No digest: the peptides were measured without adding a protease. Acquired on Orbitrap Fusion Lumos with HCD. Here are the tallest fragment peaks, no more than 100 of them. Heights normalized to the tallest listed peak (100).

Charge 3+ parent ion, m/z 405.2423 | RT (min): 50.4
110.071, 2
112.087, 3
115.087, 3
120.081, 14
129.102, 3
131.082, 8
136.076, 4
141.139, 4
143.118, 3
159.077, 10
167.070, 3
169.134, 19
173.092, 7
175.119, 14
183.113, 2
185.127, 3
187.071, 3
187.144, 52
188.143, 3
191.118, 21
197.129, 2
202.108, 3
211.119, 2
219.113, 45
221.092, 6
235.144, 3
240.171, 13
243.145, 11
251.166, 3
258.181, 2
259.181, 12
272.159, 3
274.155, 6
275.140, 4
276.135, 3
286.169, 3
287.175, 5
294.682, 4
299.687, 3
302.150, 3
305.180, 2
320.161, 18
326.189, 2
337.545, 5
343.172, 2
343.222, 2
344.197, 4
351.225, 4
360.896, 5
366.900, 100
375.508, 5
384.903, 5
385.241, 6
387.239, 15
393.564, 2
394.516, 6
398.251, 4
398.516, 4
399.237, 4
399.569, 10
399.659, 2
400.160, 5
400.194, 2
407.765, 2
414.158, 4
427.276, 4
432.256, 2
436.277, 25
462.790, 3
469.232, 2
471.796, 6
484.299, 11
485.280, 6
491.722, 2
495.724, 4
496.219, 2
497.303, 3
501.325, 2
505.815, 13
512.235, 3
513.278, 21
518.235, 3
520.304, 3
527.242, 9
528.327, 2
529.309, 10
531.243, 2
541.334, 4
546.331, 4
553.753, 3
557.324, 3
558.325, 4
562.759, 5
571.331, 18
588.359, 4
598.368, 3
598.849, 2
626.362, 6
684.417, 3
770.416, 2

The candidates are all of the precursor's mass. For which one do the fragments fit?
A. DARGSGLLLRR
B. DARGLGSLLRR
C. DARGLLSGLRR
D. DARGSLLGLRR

Answer: C
Ion matches (b and y): 8 for A, 10 for B, 15 for C and 10 for D.

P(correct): 0.99
What each peak is:
175.119	y1
501.325	y4
251.166	y4^2
588.359	y5
294.682	y5^2
351.225	y6^2
407.765	y7^2
436.277	y8^2
343.222	y9^3
366.900	y10^3
187.071	b2
343.172	b3
400.194	b4
513.278	b5
626.362	b6
770.416	b8
520.304	b10^2
427.276	y3-NH3
484.299	y4-NH3
571.331	y5-NH3
286.169	y5-NH3^2
684.417	y6-NH3
505.815	y9-NH3^2
541.334	y10-NH3^2
159.077	a2
485.280	a5
598.368	a6
399.237	p-H2O^3
399.569	p-NH3^3
398.251	int ARGL
112.087	imm(R-NH3)